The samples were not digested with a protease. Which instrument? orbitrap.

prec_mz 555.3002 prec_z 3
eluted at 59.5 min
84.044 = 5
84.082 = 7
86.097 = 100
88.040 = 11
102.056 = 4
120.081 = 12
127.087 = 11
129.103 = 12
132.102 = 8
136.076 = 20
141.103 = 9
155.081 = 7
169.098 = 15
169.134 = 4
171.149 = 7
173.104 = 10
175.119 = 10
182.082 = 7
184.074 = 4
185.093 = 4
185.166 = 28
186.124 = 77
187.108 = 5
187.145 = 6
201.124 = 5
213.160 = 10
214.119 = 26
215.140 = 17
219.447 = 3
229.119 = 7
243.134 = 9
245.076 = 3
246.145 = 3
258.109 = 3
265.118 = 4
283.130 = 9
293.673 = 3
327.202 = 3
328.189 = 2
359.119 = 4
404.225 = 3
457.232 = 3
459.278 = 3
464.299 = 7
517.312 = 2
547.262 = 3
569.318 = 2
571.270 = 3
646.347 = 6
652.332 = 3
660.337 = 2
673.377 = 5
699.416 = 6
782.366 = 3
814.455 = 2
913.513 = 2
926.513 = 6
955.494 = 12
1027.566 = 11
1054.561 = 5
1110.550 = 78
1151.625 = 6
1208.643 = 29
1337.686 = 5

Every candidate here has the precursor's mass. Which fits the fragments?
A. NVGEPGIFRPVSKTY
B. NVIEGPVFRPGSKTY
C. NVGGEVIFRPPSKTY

Choice B, NVIEGPVFRPGSKTY.

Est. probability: 99%
Explained peaks:
imm L/I 86.097
a2+ 186.124
y11+ 1208.643
int(VI-CO) 185.166
b2+ 214.119
imm Y 136.076
int(IE-CO) 215.140
y8+ 955.494
imm F 120.081
int(GP-CO) 127.087
int(VI) 213.160
int(IE) 243.134
y2+ 283.130
y1+ 182.082
int(GP) 155.081
imm K-NH3 84.082
y10+ 1151.625
y9+ 1054.561
y12+ 1337.686
imm E-H2O 84.044
y2-H2O+ 265.118
imm E 102.056
y6+ 652.332
b3+ 327.202
y12-H2O++ 660.337